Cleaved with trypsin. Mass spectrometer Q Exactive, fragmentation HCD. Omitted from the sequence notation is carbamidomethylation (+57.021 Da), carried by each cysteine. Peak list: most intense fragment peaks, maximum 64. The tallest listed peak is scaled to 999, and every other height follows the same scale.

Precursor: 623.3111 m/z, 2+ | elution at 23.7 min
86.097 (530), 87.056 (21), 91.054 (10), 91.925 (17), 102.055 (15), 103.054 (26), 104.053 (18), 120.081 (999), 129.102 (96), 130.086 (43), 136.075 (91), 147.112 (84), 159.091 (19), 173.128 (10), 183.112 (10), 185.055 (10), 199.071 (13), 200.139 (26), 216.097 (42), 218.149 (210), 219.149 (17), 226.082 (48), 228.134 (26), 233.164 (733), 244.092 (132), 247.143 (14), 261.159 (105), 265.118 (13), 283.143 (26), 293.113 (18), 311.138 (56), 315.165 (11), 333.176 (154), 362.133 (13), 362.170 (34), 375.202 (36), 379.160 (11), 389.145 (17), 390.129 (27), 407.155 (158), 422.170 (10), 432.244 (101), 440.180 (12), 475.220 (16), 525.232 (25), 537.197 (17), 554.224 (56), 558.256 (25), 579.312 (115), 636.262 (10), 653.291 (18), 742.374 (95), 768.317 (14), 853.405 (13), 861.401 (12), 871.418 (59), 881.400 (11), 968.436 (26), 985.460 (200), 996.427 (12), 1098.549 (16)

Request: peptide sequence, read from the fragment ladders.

Given a precursor m/z of 623.3111 and a charge of 2+, the neutral mass equals 1244.608 Da.

Starting from water plus a proton (19.018), the y series reads from the C-terminus:
y1 147.112: +128.094 = K
y2 218.149: +71.037 = A
y3 333.176: +115.027 = D
y4 432.244: +99.068 = V
y5 579.312: +147.068 = F
y6 742.374: +163.062 = Y
y7 871.418: +129.044 = E
y8 985.460: +114.042 = N
y9 1098.549: +113.089 = L/I
From the end of the y ladder to the whole peptide (MH+): 147.07 = F

Reading the b ions from the N-terminus, with a proton (1.007) as the start:
b2 261.159: +260.152 = a gap consistent with F + L/I
b3 375.202: +114.043 = N

The match is the peptide FINEYFVDAK. Its calculated mass is 1244.608 Da. The steps do not tell L from I, so the letters chosen there are not shown by the ladders.

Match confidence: very high
Identified fragments:
86.097  imm L/I
87.056  imm N
102.055  imm E
120.081  imm F
129.102  y1-H2O
130.086  y1-NH3
136.075  imm Y
147.112  y1
200.139  y2-H2O
216.097  internal-NE-CO
218.149  y2
219.149  internal-FV-CO
226.082  internal-NE-H2O
228.134  internal-IN
233.164  a2
244.092  internal-NE
247.143  internal-FV
261.159  b2
265.118  internal-EY-CO
283.143  internal-YF-CO
293.113  internal-EY
311.138  internal-YF
315.165  y3-H2O
333.176  y3
362.170  internal-FVD
375.202  b3
389.145  internal-NEY-H2O
407.155  internal-NEY
422.170  internal-EYF-H2O
432.244  y4
440.180  internal-EYF
525.232  internal-YFVD
554.224  internal-NEYF
579.312  y5
742.374  y6
853.405  y7-H2O
871.418  y7
968.436  y8-NH3
985.460  y8
1098.549  y9